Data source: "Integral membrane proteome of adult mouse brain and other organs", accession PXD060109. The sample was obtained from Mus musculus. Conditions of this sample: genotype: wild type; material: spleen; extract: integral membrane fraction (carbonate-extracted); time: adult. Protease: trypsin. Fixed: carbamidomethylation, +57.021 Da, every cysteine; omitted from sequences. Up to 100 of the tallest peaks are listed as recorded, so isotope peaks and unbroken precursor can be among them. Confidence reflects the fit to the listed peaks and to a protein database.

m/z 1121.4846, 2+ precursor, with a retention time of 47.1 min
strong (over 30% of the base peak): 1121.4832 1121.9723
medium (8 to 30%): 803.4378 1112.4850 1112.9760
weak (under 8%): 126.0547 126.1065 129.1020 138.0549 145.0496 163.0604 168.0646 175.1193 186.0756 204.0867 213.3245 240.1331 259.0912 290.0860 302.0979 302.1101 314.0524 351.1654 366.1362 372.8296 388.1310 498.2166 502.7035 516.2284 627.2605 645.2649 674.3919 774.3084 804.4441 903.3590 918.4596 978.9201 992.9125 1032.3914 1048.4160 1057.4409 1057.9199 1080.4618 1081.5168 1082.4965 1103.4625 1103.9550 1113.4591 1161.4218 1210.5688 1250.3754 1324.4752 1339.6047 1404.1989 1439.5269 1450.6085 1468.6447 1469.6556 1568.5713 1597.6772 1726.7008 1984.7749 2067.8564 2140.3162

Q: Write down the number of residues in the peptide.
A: A total of 18 residues.

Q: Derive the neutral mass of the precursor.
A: Computed: 2240.955 Da. Method: (m/z − 1.00728) × 2.

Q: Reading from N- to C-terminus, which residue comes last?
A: R, that is, arginine.

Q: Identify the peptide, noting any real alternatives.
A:
* KEEEEEEEEYDEGSNLKR (almost certain, 99%)

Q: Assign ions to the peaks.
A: 175.1193 = y1+ | 240.1331 = b2-H2O+ | 259.0912 = internal-EE | 302.0979 = internal-DEG | 388.1310 = internal-EEE | 498.2166 = b4-H2O+ | 516.2284 = b4+ | 627.2605 = b5-H2O+ | 645.2649 = b5+ | 674.3919 = y6+ | 774.3084 = b6+ | 803.4378 = y7+ | 804.4441 = y7+ isotope | 903.3590 = b7+ | 918.4596 = y8+ | 992.9125 = y16++ | 1032.3914 = b8+ | 1048.4160 = y17-H2O++ | 1057.4409 = y17++ | 1081.5168 = y9+ | 1112.4850 = p-H2O++ | 1121.4832 = p++ | 1161.4218 = b9+ | 1210.5688 = y10+ | 1324.4752 = b10+ | 1339.6047 = y11+ | 1439.5269 = b11+ | 1468.6447 = y12+ | 1469.6556 = y12+ isotope | 1568.5713 = b12+ | 1597.6772 = y13+ | 1726.7008 = y14+ | 2067.8564 = b17+

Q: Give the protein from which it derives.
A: Malectin (Mlec, Q6ZQI3), residues 229 to 246.

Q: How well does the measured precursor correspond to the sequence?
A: Using the theoretical m/z of 1121.4851, one obtains an error of -0.5 ppm.